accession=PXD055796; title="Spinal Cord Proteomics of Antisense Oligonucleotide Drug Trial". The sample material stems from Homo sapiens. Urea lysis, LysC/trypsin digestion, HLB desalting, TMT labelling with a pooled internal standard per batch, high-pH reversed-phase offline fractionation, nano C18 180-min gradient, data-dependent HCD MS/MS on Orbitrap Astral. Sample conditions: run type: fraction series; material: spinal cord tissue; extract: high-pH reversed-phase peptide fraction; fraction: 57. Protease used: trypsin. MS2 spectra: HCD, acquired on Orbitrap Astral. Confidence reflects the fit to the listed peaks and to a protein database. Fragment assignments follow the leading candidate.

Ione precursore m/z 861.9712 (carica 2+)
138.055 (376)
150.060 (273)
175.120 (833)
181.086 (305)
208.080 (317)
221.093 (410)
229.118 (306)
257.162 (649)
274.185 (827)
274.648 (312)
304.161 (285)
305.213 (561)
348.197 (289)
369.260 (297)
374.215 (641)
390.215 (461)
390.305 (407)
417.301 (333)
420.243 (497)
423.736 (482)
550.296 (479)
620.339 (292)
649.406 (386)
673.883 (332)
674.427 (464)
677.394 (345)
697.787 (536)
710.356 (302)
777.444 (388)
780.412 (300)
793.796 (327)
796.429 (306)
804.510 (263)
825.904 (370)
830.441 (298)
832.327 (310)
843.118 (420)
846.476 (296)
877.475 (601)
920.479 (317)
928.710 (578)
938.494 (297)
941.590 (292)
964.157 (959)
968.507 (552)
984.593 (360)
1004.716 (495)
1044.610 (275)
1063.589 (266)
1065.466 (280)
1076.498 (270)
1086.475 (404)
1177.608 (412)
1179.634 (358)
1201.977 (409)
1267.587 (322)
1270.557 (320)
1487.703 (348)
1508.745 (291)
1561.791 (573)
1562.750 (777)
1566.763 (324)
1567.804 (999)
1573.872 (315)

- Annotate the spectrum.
  175.120: y1, 274.185: y2, 257.162: y2-NH3, 877.475: y7, 305.213: intact tag, 550.296: y4, 674.427: b4, 846.476: b6, 1044.610: b8

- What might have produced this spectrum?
  [TMTpro]-GLQAGDVVEFEVR (confidence 0.99)

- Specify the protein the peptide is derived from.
  IgGFc-binding protein (FCGBP, Q9Y6R7), residues 288 to 300.

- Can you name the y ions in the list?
  y1, y2, y4 and y7.

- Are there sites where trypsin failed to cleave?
  No.